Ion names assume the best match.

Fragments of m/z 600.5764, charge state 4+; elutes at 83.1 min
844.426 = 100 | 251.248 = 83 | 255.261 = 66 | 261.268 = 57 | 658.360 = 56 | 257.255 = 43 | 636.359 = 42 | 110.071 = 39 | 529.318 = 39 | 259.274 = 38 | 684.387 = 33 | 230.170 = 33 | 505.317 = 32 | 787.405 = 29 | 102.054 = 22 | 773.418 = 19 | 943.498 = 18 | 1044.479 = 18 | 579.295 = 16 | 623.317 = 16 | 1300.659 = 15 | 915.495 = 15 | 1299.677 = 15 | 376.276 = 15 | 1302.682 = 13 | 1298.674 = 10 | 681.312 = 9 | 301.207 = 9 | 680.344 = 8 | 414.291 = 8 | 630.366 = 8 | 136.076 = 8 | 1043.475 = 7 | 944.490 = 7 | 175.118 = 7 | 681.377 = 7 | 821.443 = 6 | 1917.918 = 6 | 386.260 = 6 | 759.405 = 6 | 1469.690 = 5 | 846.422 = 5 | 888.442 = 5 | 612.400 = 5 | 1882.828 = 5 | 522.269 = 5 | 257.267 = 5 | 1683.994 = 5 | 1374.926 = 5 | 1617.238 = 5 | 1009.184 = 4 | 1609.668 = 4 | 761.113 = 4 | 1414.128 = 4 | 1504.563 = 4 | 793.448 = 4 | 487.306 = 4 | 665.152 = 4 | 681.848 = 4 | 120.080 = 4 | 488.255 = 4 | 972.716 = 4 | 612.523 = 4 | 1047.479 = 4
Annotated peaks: 102.054 -> imm E | 110.071 -> imm H | 230.170 -> cleaved tag | 301.207 -> b1 | 376.276 -> y1 | 414.291 -> b2 | 487.306 -> y2-H2O | 505.317 -> y2 | 529.318 -> b3 | 630.366 -> a4 | 636.359 -> y3 | 658.360 -> b4 | 684.387 -> int PK(+229.16)ND | 759.405 -> a5 | 773.418 -> y4 | 787.405 -> b5 | 821.443 -> int PK(+229.16)NDH | 844.426 -> b6 | 888.442 -> y5 | 915.495 -> a7 | 943.498 -> b7
Possible identities:
* (+229.16)-ALDEEGVPK(+229.16)NDHMEK(+229.16) - 99%
PTMs: a TMT 6/10/11-plex tag on the N-terminus, a TMT 6/10/11-plex tag on K9 and a TMT 6/10/11-plex tag on K15; Error: -0.3 ppm; From protein: NADPH-dependent FMN reductase-like domain-containing protein (MGAL_10B064152, A0A8B6DJF1); Neutral mass: 2398.276 Da; Residues whose order the peaks leave open: P8-N10

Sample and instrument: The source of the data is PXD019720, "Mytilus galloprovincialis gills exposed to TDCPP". Species of origin: Mytilus galloprovincialis. Digestion of the proteins employed trypsin. Spectra were acquired on LTQ Orbitrap Elite.